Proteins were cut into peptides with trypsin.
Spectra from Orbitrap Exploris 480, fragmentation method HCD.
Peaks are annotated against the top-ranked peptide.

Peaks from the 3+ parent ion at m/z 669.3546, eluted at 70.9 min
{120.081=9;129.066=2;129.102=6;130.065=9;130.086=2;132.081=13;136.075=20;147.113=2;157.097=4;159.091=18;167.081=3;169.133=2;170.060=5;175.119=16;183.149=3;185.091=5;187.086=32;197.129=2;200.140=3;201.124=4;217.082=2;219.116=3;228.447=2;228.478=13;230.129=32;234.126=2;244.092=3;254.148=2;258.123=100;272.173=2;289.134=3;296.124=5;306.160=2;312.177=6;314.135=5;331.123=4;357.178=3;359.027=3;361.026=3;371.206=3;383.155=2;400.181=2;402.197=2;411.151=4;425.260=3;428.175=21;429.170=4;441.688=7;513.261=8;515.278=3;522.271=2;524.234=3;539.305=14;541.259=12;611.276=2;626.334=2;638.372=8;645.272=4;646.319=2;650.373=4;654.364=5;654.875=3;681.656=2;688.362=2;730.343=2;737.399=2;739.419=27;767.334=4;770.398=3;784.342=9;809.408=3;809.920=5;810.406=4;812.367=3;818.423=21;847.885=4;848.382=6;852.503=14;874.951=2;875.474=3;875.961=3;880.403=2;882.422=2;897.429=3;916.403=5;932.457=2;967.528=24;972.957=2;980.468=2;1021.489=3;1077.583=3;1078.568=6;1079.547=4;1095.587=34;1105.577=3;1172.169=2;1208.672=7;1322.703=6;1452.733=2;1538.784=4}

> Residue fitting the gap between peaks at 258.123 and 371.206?
The gap amounts to 113.083; the matching residue is leucine or isoleucine (L/I) at residue mass 113.084.

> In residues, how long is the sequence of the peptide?
The peptide is 17 residues long.

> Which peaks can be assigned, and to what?
y1 at 175.119, y2 at 312.177, y3 at 425.260, y4 at 539.305, y5 at 638.372, y6 at 739.419, y7 at 852.503, y8 at 967.528, y9 at 1095.587, y10 at 1208.672, y11 at 1322.703, y13 at 1538.784, y14++ at 818.423, b2 at 258.123, b3 at 371.206, y9-H2O at 1077.583, y9-NH3 at 1078.568, a2 at 230.129, internal-PS-CO at 157.097, internal-PS-H2O at 167.081, internal-PS at 185.091, internal-TV at 201.124, internal-SE at 217.082, internal-EN at 244.092, internal-PSE-H2O at 296.124, internal-PSE at 314.135, internal-SEN at 331.123, internal-ENI at 357.178, internal-PSEN at 428.175, internal-PSENI at 541.259, W immonium at 159.091

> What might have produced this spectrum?
AWIPSENIQDITVNIHR
Match probability: 0.99

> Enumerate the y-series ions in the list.
y1, y2, y3, y4, y5, y6, y7, y8, y9, y10, y11, y13 and y14.

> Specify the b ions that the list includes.
b2 and b3.